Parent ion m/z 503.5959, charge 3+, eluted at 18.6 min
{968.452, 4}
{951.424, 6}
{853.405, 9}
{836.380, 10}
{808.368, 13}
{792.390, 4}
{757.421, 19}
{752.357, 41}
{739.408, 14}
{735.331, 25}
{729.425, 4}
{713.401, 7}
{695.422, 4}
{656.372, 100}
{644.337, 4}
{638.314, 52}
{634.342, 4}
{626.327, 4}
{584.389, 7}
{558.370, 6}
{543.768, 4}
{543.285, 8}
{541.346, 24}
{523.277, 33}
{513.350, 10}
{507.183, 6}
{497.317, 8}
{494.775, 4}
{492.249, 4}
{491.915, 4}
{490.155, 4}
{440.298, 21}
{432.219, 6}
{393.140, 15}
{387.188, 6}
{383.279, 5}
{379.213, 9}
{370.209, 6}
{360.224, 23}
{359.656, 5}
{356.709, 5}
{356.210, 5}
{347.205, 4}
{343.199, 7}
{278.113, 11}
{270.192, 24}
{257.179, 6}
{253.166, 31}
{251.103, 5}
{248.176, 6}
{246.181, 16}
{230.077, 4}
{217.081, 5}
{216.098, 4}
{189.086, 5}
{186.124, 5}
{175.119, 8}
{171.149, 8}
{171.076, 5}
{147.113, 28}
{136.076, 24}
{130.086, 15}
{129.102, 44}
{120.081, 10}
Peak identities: y1 +K = 147.113; y2 +V = 246.181; y3 +N = 360.224; y5 +DY = 638.314; y6 +N = 752.357; y7 +T = 853.405; b2 +LR = 270.192; b3 +I = 383.279; b4 +G = 440.298; b5 +T = 541.346; b6 +D = 656.372; b7 +T = 757.421; b7++ = 379.213; y1-H2O = 129.102; y1-NH3 = 130.086; y3-NH3 = 343.199; y6-NH3 = 735.331; y7-NH3 = 836.380; b2-NH3 = 253.166; b7-H2O = 739.408; b7-H2O++ = 370.209; a5 = 513.350; a7 = 729.425; internal TD-CO = 189.086; internal TN = 216.098; internal TD = 217.081; internal ND = 230.077; internal YN = 278.113; internal IGTD = 387.188; internal NDY = 393.140; internal NDYN = 507.183; immonium Y = 136.076
Sequence: LRIGTDTNDYNVK (prob. 0.99)
Formula: C64H105N19O23 | Monoisotopic mass: 1507.7631 Da | Mass error: +1.9 ppm | Backbone bonds with an ion: 10 of 12 | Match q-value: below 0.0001 | Protein: Translation initiation factor IF-3 (infC, B2UMJ5) | Taxon: Akkermansia muciniphila | Observed mass: 1507.766 Da

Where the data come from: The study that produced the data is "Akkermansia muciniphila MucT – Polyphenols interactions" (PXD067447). Species: Akkermansia muciniphila ATCC BAA-835. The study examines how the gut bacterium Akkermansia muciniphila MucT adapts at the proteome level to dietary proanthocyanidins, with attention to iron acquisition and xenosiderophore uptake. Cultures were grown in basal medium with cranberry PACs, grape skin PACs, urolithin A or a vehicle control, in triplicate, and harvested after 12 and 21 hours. The digesting enzyme was trypsin. The measurements used Orbitrap Exploris 480 as the mass spectrometer and HCD for fragmentation.